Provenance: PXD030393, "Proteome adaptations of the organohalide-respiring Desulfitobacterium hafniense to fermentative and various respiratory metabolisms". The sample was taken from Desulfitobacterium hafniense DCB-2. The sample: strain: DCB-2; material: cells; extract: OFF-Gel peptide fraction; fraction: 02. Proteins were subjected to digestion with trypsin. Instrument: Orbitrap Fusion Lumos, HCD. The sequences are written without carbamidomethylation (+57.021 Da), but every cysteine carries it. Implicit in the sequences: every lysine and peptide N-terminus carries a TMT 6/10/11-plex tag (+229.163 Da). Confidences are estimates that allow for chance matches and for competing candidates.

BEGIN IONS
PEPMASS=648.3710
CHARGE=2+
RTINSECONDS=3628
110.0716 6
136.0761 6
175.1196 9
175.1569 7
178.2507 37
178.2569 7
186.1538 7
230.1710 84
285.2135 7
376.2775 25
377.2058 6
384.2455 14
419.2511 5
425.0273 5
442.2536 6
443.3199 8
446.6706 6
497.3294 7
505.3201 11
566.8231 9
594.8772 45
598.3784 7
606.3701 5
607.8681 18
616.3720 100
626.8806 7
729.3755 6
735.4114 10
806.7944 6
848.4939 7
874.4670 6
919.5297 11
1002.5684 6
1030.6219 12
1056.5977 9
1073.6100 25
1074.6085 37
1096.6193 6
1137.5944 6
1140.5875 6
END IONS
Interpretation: M(+15.99)AITEEK [0.85]
Monoisotopic mass: 1294.7208 Da | Matched intensity: 47% | Bond coverage: 5 of 6 | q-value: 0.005 | Protein's organism: Desulfitobacterium hafniense | Neutral mass: 1294.727 Da | Cleavage: one end was not made by the enzyme
Marked peaks: 616.3720 -> precursor-CH4SO²⁺ | 230.1710 -> whole tag | 376.2775 -> y1 | 384.2455 -> b2-CH4SO | 919.5297 -> y6 | 505.3201 -> y2 | 735.4114 -> y4 | 497.3294 -> b3-CH4SO | 598.3784 -> b4-CH4SO | 848.4939 -> y5 | 377.2058 -> b1